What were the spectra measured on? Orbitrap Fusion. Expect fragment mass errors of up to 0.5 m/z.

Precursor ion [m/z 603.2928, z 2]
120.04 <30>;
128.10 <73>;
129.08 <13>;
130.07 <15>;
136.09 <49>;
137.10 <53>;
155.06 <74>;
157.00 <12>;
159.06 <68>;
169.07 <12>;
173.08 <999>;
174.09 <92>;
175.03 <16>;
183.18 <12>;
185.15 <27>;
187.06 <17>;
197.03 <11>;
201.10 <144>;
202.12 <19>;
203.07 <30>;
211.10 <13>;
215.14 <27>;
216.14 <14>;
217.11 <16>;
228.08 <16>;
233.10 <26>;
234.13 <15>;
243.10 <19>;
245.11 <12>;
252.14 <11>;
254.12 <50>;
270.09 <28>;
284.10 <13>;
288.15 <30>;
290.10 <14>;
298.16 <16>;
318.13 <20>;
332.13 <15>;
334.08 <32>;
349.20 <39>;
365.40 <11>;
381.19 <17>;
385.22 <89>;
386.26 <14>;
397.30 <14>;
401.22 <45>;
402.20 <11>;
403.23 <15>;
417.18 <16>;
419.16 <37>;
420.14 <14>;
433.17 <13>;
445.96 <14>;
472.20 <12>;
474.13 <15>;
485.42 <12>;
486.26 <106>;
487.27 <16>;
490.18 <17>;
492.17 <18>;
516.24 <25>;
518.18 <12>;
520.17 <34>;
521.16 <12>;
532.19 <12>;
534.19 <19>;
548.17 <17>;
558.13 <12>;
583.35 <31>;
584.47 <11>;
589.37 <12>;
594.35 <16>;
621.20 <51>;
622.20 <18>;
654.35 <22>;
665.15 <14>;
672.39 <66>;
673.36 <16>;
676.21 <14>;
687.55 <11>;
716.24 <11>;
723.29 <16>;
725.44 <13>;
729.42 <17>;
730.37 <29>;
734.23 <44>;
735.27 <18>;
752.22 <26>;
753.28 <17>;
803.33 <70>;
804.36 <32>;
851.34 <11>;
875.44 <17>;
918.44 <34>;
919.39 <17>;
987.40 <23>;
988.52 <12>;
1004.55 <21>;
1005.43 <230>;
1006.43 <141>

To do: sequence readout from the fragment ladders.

The neutral mass is 1204.571 Da for the 2+ precursor at m/z 603.2928.

The y ladder begins at 19.018 (water plus a proton) and is read from the C-terminus:
y? 155.06: +136.04 = a gap (residues unknown)
y? 254.12: +99.06 = V
y? 385.22: +131.10 = M
y? 486.26: +101.04 = T
y? 672.39: +186.13 = W
y? 918.44: +246.05 = possibly D + M, or F + V, or M(+15.99) + V
y? 1005.43: +86.99 = S
Remainder from the last y ion to MH+: 200.15 = possibly A + E, or L/I + S, or T + V

b ions read from the N-terminal end; the starting point is a proton (1.007):
b2 201.10: +200.09 = possibly A + E, or L/I + S, or T + V
b3 288.15: +87.05 = S

Sequence with mass gaps: {200.09}S{246.05}WTMV{136.04}.

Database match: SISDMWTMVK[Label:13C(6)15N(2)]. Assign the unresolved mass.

200.09 = SI (calculated 200.116)
246.05 = DM (calculated 246.067)
136.04 = K[Label:13C(6)15N(2)] (calculated 136.109)
Calculated mass 1204.571 Da; observed 1204.571 Da.

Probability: 99%
Peak assignments: y1-H2O = 137.10, y1 = 155.06, imm W = 159.06, a2 = 173.08, b2 = 201.10, y2 = 254.12, b3-H2O = 270.09, b3 = 288.15, y3 = 385.22, y3 M+1 = 386.26, y4 = 486.26, y4 M+1 = 487.27, b5-H2O = 516.24, y5-H2O = 654.35, y5 = 672.39, y5 M+1 = 673.36, y7 = 918.44, y7 M+1 = 919.39, y8-H2O = 987.40, y8-H2O M+1 = 988.52, y8 = 1005.43, y8 M+1 = 1006.43